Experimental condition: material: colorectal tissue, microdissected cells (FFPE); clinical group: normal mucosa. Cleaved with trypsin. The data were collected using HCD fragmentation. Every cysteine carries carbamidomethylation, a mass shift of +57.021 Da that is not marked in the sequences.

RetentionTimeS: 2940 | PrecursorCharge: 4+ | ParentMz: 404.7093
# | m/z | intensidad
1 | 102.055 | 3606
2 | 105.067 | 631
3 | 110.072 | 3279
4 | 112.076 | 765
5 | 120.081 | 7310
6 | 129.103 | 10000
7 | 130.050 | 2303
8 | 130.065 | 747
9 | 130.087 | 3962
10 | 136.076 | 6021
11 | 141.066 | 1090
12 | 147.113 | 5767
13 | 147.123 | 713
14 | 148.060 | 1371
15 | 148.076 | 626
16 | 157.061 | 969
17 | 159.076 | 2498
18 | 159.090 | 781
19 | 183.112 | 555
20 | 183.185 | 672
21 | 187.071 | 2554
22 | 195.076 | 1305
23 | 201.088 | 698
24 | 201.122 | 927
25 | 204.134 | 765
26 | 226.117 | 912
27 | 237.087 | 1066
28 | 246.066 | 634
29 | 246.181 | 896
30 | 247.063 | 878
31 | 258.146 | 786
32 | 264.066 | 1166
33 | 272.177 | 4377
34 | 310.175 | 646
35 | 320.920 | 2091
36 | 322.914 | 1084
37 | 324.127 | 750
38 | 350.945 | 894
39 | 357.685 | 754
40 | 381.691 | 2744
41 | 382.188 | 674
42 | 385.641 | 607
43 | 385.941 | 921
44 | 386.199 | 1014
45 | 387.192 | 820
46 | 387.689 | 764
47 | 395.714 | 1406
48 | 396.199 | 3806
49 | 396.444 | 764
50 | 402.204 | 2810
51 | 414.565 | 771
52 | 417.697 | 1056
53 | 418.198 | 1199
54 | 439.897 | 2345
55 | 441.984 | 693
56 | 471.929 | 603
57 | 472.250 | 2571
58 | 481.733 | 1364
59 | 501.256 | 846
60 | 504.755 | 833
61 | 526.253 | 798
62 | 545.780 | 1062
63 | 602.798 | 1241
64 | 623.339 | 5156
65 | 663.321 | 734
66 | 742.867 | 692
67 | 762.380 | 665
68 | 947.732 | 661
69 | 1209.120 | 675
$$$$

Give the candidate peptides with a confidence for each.
NSPLNKAEVHESYK 0.99

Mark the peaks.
{"immonium E": 102.055, "immonium H": 110.072, "y1-H2O": 129.103, "y1-NH3": 130.087, "immonium Y": 136.076, "y1": 147.113, "y2": 310.175, "y6++": 381.691, "y10+++": 402.204, "y11+++": 439.897, "y12+++": 472.250, "y8++": 481.733, "y13+++": 501.256, "b5": 526.253, "b10++": 545.780, "y10++": 602.798, "y5": 663.321, "y13-NH3++": 742.867, "y6": 762.380}

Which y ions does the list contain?
y1, y2, y5, y6, y8, y10, y11, y12 and y13.